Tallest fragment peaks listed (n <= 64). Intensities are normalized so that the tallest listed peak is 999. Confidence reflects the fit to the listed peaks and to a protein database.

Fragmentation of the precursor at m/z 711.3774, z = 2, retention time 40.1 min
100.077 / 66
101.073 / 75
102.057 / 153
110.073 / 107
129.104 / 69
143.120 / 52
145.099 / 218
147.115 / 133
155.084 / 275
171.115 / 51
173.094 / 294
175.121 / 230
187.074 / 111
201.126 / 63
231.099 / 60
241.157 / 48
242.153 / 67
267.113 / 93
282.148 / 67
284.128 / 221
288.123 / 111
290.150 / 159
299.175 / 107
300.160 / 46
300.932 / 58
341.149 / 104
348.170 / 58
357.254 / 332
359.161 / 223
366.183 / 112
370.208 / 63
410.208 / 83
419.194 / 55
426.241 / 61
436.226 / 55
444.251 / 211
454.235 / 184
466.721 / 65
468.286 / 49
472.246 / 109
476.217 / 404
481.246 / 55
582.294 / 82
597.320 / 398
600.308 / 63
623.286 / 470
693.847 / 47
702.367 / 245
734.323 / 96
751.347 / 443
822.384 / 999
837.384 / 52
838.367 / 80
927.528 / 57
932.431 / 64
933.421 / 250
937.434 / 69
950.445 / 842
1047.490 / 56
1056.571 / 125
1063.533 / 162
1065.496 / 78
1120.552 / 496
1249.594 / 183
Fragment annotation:
y1	147.115
y3	357.254
y8	927.528
y9	1056.571
y10(2+)	597.320
b3	366.183
b7	838.367
b8	937.434
b9	1065.496
y1-H2O	129.104
y4-NH3	468.286
b3-H2O	348.170
b9-H2O	1047.490
a1	102.057
a2	201.126
precursor-H2O(2+)	702.367
imm. Q	101.073
imm. H	110.073
What it could be: {"EVHEDDLVQPLK": "confident, 99%"}
Error: +14.4 ppm | Backbone bonds with an ion: 7 of 11 | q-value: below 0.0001
Apparently also in the isolation window: ATEGLQAQFGEDR (2+, m/z 711.35): b2 173.094, y1 175.121, y2 290.150, b4 359.161, y3 419.194, b5 472.246, y4 476.217, b6 600.308, y5 623.286, y6 751.347, y7 822.384, y8 950.445, y9 1063.533, y10 1120.552, y11 1249.594

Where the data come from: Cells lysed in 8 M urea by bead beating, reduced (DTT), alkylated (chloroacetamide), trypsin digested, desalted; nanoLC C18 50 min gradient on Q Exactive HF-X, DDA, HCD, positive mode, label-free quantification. Sample details: material: bacterial cells; medium: meat simulation medium; time: exponential growth phase. Proteins were digested with trypsin. The instrument was Q Exactive HF-X, and the fragmentation method was HCD.